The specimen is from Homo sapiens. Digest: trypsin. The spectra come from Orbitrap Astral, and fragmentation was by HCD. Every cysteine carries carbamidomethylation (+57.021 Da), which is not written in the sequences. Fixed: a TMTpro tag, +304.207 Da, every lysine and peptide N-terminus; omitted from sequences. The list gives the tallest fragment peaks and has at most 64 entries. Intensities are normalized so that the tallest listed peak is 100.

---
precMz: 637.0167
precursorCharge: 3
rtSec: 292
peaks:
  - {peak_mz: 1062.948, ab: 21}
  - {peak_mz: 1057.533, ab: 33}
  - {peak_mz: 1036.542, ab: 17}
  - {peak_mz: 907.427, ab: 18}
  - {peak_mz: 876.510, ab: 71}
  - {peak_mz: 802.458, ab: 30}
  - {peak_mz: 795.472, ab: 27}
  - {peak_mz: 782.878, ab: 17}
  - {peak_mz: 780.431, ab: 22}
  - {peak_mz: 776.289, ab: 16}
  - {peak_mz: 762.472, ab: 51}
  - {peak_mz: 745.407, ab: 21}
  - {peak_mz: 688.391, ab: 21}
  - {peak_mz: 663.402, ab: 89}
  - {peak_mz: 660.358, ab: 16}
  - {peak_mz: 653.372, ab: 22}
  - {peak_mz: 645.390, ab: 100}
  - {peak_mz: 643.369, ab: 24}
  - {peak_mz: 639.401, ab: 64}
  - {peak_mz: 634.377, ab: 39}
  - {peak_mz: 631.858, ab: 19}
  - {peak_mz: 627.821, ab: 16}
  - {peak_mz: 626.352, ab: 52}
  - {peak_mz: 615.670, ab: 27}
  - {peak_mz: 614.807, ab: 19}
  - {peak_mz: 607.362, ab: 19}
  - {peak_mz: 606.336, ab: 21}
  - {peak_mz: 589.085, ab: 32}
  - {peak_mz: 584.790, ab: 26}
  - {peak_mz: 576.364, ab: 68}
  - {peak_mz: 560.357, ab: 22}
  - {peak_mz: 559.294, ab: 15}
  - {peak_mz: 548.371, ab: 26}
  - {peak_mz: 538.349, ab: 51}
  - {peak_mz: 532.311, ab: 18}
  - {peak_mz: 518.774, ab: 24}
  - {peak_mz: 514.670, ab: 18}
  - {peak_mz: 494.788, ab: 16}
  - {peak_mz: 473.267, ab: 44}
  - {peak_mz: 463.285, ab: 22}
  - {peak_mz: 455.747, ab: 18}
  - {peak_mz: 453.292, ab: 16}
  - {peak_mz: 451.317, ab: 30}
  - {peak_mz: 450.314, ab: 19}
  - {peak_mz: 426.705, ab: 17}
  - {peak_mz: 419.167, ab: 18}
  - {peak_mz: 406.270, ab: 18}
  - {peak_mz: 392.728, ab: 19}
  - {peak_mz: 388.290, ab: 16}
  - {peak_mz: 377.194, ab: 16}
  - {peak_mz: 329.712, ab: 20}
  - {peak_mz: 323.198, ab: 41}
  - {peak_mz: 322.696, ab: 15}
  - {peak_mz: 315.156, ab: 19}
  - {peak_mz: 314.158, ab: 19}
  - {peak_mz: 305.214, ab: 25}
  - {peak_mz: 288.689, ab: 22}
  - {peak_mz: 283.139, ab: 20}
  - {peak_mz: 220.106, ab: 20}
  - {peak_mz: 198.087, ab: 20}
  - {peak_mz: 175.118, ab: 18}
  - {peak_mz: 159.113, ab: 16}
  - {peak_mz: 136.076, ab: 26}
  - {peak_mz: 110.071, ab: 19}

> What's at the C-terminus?
K (lysine).

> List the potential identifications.
TGISVNCAYTSK
Estimated confidence: 99%

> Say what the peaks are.
Y immonium = 136.076, intact tag = 305.214, y4-18^2+ = 392.728, b1 = 406.270, y1 = 451.317, b2 = 463.285, y2 = 538.349, a3 = 548.371, b3 = 576.364, y3 = 639.401, b4-18 = 645.390, b4 = 663.402, b5 = 762.472, y4 = 802.458, b6 = 876.510, b7 = 1036.542

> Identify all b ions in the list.
b1, b2, b3, b4, b5, b6 and b7.

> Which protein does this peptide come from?
Plasma membrane calcium-transporting ATPase 1 (ATP2B1, P20020), residues 516 to 527.

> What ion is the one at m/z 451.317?
The peak at m/z 451.317 is assigned to y1, which represents the last residue (K), charge 1+.